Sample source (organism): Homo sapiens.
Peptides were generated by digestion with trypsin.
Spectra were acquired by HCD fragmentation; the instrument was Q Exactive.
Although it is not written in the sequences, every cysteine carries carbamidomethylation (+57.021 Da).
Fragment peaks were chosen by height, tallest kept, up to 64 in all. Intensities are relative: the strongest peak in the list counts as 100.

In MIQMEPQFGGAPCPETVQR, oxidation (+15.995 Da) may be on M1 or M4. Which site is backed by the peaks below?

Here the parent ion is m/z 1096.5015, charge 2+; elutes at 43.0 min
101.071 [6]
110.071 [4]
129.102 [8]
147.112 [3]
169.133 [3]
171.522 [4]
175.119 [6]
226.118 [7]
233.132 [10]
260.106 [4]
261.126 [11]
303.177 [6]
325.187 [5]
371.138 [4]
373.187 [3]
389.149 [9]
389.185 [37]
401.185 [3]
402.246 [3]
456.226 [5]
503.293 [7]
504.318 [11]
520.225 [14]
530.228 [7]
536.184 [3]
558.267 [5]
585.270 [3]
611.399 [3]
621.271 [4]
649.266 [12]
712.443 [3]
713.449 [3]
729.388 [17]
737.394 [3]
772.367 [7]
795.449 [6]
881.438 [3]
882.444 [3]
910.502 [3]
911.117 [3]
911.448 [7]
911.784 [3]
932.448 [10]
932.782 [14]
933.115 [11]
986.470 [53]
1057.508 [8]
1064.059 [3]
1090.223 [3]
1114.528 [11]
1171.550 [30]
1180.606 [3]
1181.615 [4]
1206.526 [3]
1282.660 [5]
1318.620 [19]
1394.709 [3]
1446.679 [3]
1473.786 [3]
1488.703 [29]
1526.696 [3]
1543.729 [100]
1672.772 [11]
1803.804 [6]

The modification resides on M1; written in full, M[Oxidation]IQMEPQFGGAPCPETVQR. It is M1, and not M4, that fits b2 at 261.126, b3 at 389.185 and y16 at 1803.804.

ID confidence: secure, 99%
Assignments: 175.12: y1 | 303.18: y2 | 402.25: y3 | 503.29: y4 | 729.39: y6 | 986.47: y8 | 1057.51: y9 | 1114.53: y10 | 1171.55: y11 | 1318.62: y12 | 1446.68: y13 | 1543.73: y14 | 772.37: y14^2+ | 1672.77: y15 | 1803.80: y16 | 261.13: b2 | 389.19: b3 | 520.23: b4 | 649.27: b5 | 1206.53: b11 | 1526.70: y14-NH3 | 325.19: b3-CH4SO | 456.23: b4-CH4SO | 585.27: b5-CH4SO | 233.13: a2 | 621.27: a5 | 226.12: internal PQ | 260.11: internal QM | 371.14: internal QME-H2O | 373.19: internal IQM | 389.15: internal QME | 558.27: internal PQFGGA | 101.07: immonium Q